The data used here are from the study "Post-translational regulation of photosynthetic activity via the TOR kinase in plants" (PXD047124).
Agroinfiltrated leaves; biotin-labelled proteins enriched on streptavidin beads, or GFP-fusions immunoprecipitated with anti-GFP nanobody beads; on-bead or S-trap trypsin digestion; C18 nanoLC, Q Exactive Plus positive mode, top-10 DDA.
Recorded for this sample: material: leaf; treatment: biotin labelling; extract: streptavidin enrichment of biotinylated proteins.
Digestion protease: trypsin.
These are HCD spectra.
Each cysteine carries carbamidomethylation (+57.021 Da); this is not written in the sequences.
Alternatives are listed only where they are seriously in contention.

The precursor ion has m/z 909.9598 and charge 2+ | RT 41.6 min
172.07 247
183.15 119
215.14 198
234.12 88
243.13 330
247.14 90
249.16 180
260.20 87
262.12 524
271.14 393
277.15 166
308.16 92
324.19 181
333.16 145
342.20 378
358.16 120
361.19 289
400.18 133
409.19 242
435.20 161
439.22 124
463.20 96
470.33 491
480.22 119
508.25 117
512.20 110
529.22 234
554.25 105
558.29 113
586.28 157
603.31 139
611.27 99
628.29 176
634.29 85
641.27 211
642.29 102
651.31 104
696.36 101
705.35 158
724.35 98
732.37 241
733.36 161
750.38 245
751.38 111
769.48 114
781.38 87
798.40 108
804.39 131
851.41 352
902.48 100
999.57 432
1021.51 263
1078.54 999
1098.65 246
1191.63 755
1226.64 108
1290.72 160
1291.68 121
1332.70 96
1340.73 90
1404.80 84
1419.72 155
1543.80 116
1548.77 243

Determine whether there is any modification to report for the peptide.
No, there is none to report.

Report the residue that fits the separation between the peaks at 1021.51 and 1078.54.
Delta = 57.03; match: glycine (G) (residue mass 57.02).

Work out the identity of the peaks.
* 439.22 = y(3)
* 554.25 = y(4)
* 641.27 = y(5)
* 851.41 = y(7)
* 1021.51 = y(9)
* 1078.54 = y(10)
* 1191.63 = y(11)
* 1419.72 = y(13)
* 1548.77 = y(14)
* 172.07 = b(2)
* 271.14 = b(3)
* 400.18 = b(4)
* 529.22 = b(5)
* 628.29 = b(6)
* 798.40 = b(8)
* 512.20 = b(5)-NH3
* 611.27 = b(6)-NH3
* 724.35 = b(7)-NH3
* 781.38 = b(8)-NH3
* 324.19 = EVL-H2O internal
* 342.20 = EVL internal
* 358.16 = VEE internal

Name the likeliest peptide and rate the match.
NGVEEVLGLGPLSDYEK
Estimated confidence: very strong

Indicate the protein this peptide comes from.
Malate dehydrogenase (LOC104249082, A0A1U7YI28, Nicotiana sylvestris), residues 306 to 322; number of other genes with the same peptide: 2.